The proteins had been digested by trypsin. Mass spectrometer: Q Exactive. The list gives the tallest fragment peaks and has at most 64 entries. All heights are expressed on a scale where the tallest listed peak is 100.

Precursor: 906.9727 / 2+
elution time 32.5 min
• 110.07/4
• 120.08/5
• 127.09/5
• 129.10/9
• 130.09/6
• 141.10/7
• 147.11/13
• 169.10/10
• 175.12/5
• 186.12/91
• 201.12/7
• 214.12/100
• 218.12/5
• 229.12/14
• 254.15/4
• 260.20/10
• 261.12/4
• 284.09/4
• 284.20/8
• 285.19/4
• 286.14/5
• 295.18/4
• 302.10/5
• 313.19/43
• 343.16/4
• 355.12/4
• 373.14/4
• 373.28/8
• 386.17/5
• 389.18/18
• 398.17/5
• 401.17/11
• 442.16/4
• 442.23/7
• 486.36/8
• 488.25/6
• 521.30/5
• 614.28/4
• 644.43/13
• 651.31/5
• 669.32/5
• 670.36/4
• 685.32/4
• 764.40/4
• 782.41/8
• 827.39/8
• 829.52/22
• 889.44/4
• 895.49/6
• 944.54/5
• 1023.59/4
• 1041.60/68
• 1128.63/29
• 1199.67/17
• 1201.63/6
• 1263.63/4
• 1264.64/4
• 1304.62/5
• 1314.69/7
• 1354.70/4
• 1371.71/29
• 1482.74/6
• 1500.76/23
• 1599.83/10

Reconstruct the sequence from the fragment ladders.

A neutral mass of 1811.931 Da follows from the precursor at m/z 906.9727 with charge 2+.

y ions, from the C-terminus, starting at water plus a proton (19.018):
y1 147.11: +128.09 = K
y2 260.20: +113.09 = L/I
y3 373.28: +113.08 = L/I
y4 486.36: +113.08 = L/I
y6 644.43: +158.07 = tentatively A + S, or G + T, order unknown
y8 829.52: +185.09 = tentatively A + N, or G + Q, order unknown
y9 944.54: +115.02 = D
y10 1041.60: +97.06 = P
y11 1128.63: +87.03 = S
y12 1199.67: +71.04 = A
y13 1314.69: +115.02 = D
y14 1371.71: +57.02 = G
y15 1500.76: +129.05 = E
y16 1599.83: +99.07 = V
From the last y ion up to MH+: 213.11 = tentatively G + R, or N + V, order unknown

We read the b series from the N-terminus, starting from a proton (1.007):
b2 214.12: +213.11 = tentatively G + R, or N + V, order unknown
b3 313.19: +99.07 = V
b4 442.23: +129.04 = E
b6 614.28: +172.05 = tentatively D + G, order unknown
b7 685.32: +71.04 = A

These steps get as far as [213.11 Da]VEGDASPD[185.09 Da][158.07 Da]LLLK, leaving the gaps open. Leu and Ile weigh the same, so both are written L.

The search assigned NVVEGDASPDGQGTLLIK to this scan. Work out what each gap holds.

- NV: calculated 213.111, observed 213.11
- GQ: calculated 185.080, observed 185.09
- GT: calculated 158.069, observed 158.07
Peptide mass: 1811.927 Da (calculated).

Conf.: 0.99
Interpreted peaks: y1 at 147.11, y2 at 260.20, y3 at 373.28, y4 at 486.36, y6 at 644.43, y8 at 829.52, y9 at 944.54, y10 at 1041.60, y10++ at 521.30, y11 at 1128.63, y12 at 1199.67, y13 at 1314.69, y14 at 1371.71, y15 at 1500.76, y16 at 1599.83, b2 at 214.12, b3 at 313.19, b4 at 442.23, b6 at 614.28, b7 at 685.32, y1-H2O at 129.10, y1-NH3 at 130.09, y10-H2O at 1023.59, y15-H2O at 1482.74, b3-H2O at 295.18, a2 at 186.12, a3 at 285.19, internal VE-CO at 201.12, internal VE at 229.12, internal EGD-H2O at 284.09, internal VEG at 286.14, internal EGD at 302.10, internal EGDA at 373.14, internal PDGQ at 398.17, internal VEGD at 401.17